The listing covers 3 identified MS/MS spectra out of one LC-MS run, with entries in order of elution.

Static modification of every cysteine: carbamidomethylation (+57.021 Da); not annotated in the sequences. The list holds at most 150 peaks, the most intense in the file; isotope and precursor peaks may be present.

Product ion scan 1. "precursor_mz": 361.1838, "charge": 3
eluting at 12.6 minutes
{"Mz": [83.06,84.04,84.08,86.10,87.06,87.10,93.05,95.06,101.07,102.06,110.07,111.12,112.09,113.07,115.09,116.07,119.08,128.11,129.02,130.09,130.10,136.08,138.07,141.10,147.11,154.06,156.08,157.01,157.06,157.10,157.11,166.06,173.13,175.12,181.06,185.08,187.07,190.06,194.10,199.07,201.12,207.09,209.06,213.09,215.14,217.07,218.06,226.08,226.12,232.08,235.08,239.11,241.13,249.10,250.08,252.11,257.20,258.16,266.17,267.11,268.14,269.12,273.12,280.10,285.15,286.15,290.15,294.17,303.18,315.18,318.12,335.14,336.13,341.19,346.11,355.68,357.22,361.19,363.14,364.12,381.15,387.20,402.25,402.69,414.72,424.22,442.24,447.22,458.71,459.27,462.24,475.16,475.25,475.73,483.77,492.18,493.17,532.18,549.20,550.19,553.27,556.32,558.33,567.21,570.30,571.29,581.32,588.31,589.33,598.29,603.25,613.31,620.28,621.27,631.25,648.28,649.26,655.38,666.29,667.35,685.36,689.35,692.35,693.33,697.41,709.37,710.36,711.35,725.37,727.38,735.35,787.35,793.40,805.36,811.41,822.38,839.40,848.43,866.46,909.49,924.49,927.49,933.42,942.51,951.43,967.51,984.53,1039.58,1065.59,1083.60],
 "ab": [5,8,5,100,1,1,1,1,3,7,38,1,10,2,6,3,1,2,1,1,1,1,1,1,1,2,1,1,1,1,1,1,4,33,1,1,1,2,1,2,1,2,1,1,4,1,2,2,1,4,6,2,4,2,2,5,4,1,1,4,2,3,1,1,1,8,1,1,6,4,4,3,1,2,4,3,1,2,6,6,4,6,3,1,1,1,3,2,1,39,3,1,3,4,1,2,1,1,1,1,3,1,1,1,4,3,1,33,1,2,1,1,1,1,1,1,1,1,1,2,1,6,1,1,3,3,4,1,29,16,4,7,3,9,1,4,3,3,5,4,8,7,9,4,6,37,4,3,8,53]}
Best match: IENHEGVQR, 99%
Theoretical neutral mass: 1080.5312 Da
Explained intensity: 50%
Observed mass: 1080.530 Da
Explained peaks: imm(E-H2O) 84.04, imm(L/I) 86.10, imm(N) 87.06, imm(L/I) isotope 87.10, imm(Q) 101.07, imm(E) 102.06, imm(H) 110.07, imm(R-NH3) 112.09, GV internal 157.10, y1-H2O 157.11, y1 175.12, EG internal 187.07, a2 215.14, HE-CO internal 239.11, HE-H2O internal 249.10, NH internal 252.11, HE internal 267.11, GVQ internal 285.15, y2-NH3 286.15, y2 303.18, ENH-H2O internal 363.14, ENH internal 381.15, y3 402.25, y4-NH3 442.24, y4 459.27, y5-H2O 570.30, y5 588.31, y6 725.37, y7-NH3 822.38, y7 839.40, y8-NH3 951.43
Another precursor seems to contribute: VTRPSRPDR/3 at m/z 361.87, with b2 201.12, y2 290.15, b3 357.22, y3 387.20, b8 909.49, y8 984.53

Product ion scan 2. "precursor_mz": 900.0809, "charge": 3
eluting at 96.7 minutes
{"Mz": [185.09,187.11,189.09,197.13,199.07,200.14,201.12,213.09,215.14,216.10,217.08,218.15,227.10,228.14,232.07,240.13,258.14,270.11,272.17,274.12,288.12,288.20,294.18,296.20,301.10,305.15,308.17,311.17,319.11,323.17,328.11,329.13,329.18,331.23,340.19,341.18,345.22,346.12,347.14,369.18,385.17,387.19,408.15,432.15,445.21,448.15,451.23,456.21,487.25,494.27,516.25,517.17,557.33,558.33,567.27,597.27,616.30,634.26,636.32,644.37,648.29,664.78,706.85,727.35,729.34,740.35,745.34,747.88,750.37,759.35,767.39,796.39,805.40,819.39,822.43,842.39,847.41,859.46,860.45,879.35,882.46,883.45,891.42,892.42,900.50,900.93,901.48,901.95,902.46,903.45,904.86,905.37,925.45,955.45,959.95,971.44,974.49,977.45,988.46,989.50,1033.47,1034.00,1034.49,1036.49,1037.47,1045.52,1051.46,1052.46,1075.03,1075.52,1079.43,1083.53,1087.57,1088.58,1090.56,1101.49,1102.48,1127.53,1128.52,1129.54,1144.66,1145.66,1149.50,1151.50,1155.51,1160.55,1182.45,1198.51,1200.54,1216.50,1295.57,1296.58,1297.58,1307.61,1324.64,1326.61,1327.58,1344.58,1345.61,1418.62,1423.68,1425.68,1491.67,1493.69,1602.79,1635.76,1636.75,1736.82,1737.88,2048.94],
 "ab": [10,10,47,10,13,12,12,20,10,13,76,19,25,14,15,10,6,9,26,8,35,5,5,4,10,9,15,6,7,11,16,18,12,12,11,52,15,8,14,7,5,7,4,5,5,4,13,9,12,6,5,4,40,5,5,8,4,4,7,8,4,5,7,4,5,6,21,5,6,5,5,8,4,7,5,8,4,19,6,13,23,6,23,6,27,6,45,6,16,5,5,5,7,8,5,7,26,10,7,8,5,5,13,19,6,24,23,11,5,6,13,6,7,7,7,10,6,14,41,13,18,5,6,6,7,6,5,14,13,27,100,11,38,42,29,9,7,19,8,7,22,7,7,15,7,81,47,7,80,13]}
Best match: SEACSVLNTTPDKPFCCSSPEIAK, 99%
Theoretical neutral mass: 2697.2084 Da
Explained intensity: 39%
Observed mass: 2697.221 Da
Explained peaks: a2 189.09, b2-H2O 199.07, y2-H2O 200.14, y2-NH3 201.12, b2 217.08, y2 218.15, b3-H2O 270.11, b3 288.12, ACS-H2O internal 301.10, LNT-H2O internal 311.17, ACS internal 319.11, CSV-H2O internal 329.13, LNT internal 329.18, y3 331.23, PEI internal 340.19, PDK internal 341.18, CSV internal 347.14, CSSP internal 432.15, b4 448.15, b5-H2O 517.17, y5 557.33, y5 isotope 558.33, y6 644.37, y11^2+ 648.29, y8 891.42, y8 isotope 892.42, y9 1051.46, y9 isotope 1052.46, y10 1198.51, y11 1295.57, y11 isotope 1296.58, y23-NH3^2+ 1297.58, y12 1423.68, y14 1635.76, y14 isotope 1636.75, y15 1736.82

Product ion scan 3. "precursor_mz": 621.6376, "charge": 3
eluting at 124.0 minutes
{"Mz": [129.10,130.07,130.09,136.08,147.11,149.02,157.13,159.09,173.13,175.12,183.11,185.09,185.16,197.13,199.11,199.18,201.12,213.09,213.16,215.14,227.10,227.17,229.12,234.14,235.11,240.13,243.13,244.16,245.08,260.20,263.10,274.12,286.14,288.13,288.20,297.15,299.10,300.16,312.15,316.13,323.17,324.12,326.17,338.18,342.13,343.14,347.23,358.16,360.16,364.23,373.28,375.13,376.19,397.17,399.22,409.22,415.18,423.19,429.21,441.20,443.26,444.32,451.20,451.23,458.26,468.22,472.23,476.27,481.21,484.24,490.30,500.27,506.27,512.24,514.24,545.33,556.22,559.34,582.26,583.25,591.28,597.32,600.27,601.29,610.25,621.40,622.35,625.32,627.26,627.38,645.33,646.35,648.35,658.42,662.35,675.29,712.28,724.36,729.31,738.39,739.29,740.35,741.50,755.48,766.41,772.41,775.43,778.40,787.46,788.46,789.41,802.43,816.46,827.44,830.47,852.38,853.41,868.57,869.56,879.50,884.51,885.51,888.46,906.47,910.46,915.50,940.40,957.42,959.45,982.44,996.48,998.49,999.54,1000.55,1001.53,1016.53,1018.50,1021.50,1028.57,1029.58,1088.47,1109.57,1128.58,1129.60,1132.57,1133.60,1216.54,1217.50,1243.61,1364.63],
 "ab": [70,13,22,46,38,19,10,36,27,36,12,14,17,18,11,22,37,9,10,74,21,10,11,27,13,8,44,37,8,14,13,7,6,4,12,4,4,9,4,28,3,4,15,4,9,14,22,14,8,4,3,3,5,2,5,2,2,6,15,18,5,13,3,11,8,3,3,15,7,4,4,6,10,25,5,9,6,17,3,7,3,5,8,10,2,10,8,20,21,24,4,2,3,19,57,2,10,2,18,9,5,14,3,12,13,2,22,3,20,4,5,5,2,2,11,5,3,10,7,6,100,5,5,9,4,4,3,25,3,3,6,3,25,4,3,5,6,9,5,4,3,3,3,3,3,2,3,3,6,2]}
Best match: GNANKDEIDMIWEISK, 99%
Theoretical neutral mass: 1861.8880 Da
Explained intensity: 26%
Observed mass: 1861.891 Da
Explained peaks: y1-H2O 129.10, y1-NH3 130.09, y1 147.11, imm(W) 159.09, y2 234.14, y5-NH3^2+ 323.17, y3 347.23, DEI internal 358.16, IDM internal 360.16, IWE internal 429.21, y4-H2O 458.26, b5-NH3 468.22, y4 476.27, b6-H2O 582.26, b6-NH3 583.25, b6 600.27, b11^2+ 601.29, y5 662.35, b7-NH3 712.28, b7 729.31, y6 775.43, y7-H2O 888.46, y7 906.47, b9-NH3 940.40, b9 957.42, y8 1021.50, b10 1088.47

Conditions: The analysed material came from Schistosoma mansoni. Experimental condition: material: male posterior third (back end); time: adult, 45 days after mouse infection; sex: male. Enzymatic digestion was performed using trypsin.